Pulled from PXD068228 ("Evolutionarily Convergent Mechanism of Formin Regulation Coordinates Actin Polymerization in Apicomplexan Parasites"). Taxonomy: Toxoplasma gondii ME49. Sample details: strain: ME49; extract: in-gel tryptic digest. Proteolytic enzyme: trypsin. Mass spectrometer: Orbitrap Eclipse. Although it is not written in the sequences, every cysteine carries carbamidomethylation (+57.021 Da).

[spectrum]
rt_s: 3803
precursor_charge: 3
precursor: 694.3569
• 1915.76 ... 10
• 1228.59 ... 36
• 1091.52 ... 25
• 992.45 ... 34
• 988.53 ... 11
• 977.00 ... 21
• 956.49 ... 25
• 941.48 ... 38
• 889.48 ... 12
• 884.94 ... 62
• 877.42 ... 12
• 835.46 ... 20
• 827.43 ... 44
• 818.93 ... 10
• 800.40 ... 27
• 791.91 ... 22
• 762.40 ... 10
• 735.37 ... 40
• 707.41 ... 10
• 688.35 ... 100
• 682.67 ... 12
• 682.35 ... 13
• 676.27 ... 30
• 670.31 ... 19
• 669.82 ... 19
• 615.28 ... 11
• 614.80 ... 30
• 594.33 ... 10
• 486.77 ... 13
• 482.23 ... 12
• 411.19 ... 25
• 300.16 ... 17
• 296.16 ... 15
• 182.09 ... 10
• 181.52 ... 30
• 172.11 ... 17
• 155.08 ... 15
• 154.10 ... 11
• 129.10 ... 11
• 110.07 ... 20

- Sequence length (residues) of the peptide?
  18 residues in total.

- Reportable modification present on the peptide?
  No.

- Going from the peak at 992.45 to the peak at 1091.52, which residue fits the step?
  With a residue mass of 99.07, valine (V) matches the gap of 99.07.

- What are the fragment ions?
  762.40 (y6), 877.42 (y7), 992.45 (y8), 1091.52 (y9), 1228.59 (y10), 614.80 (y10^2), 735.37 (y12^2), 791.91 (y13^2), 827.43 (y14^2), 884.94 (y15^2), 941.48 (y16^2), 977.00 (y17^2), 129.10 (y1-H2O), 669.82 (y11-H2O^2), 670.31 (y11-NH3^2), 182.09 (b2-H2O), 296.16 (b3-NH3), 411.19 (b4-NH3), 482.23 (b5-NH3), 594.33 (b6-H2O), 707.41 (b7-H2O), 835.46 (b8-H2O), 486.77 (b9-H2O^2), 172.11 (a2), 688.35 (precursor-H2O^3), 110.07 (H immonium)

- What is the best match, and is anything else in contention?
  - QALDALLQHVDDEKEQTK 99%